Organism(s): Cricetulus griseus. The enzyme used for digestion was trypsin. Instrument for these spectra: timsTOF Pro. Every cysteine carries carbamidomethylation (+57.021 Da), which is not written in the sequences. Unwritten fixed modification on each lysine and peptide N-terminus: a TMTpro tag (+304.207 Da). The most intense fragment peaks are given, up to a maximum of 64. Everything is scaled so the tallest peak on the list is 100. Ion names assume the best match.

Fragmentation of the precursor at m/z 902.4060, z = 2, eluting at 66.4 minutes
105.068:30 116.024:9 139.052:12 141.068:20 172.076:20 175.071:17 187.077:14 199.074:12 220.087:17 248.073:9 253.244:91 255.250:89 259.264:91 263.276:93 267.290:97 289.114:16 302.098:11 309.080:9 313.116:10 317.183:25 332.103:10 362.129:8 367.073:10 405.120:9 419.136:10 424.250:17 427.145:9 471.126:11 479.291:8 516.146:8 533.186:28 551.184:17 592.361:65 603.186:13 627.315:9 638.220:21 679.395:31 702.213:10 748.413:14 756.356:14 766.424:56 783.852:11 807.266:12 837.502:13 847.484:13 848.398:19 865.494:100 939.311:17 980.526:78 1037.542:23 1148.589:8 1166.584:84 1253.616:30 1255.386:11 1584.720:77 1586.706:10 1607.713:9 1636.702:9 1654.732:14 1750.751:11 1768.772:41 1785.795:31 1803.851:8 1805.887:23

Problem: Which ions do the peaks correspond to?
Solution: 551.184 (y5), 638.220 (y6 +S), 939.311 (y9 +DGE), 592.361 (b3 +SSI), 679.395 (b4 +S), 766.424 (b5 +S), 865.494 (b6 +V), 980.526 (b7 +D), 1037.542 (b8 +G), 1166.584 (b9 +E), 1253.616 (b10 +S), 1584.720 (b13 +CNG), 748.413 (b5-H2O), 847.484 (b6-H2O), 837.502 (a6), 302.098 (internal DGE), 332.103 (internal CNG), 419.136 (internal SCNG)

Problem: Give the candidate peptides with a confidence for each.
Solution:
  SSISSVDGESCNGSN [confident, 99%]

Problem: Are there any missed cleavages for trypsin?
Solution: None were missed.

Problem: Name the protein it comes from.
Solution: TBC1 domain family member 23 (Tbc1d23, A0A061I9M9), residues 465 to 479.